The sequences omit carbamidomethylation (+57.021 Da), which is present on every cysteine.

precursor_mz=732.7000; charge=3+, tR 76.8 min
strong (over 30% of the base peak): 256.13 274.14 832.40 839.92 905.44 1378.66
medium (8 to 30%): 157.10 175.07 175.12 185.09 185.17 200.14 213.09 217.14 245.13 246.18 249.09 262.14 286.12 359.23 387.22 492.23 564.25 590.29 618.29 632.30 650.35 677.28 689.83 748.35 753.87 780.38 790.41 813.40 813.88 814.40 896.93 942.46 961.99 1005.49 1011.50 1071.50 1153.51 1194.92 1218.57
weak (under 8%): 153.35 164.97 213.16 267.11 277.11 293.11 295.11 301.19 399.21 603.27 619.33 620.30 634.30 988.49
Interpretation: SSVIMTAKPFESGLQQTEDK 0.99
PTMs: none | Error: +0.1 ppm | Matched intensity: 58% | Bond coverage: 10 of 19 | From protein: Trafficking kinesin-binding protein 2 (TRAK2, O60296) | Organism: Homo sapiens | Observed mass: 2195.078 Da | Order taken from the database: T6-A7, P9-E11, S12-L14, T17-E18, D19-K20
Peak identities: b(2) at 175.07 | int. VI-CO at 185.17 | int. AK at 200.14 | int. VI at 213.16 | int. IM-CO at 217.14 | int. IM at 245.13 | b(3)-H2O at 256.13 | y(2) at 262.14 | b(3) at 274.14 | int. TAK at 301.19 | a(4) at 359.23 | b(4) at 387.22 | y(4) at 492.23 | y(5)-NH3 at 603.27 | y(11)-H2O 2+ at 632.30 | y(12) 2+ at 689.83 | y(6) at 748.35 | y(13) 2+ at 753.87 | b(15)-NH3 2+ at 780.38 | y(15) 2+ at 839.92 | y(16)-NH3 2+ at 896.93 | y(16) 2+ at 905.44 | y(17) 2+ at 961.99 | y(9) at 1005.49 | y(18) 2+ at 1011.50 | y(12) at 1378.66

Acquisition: The sample comes from Homo sapiens. Recorded for this sample: material: cord blood-derived erythroid cells; fraction: SCX fraction 3; method: Q Exactive, label-free. Proteolytic enzyme: trypsin. Frag. method: HCD.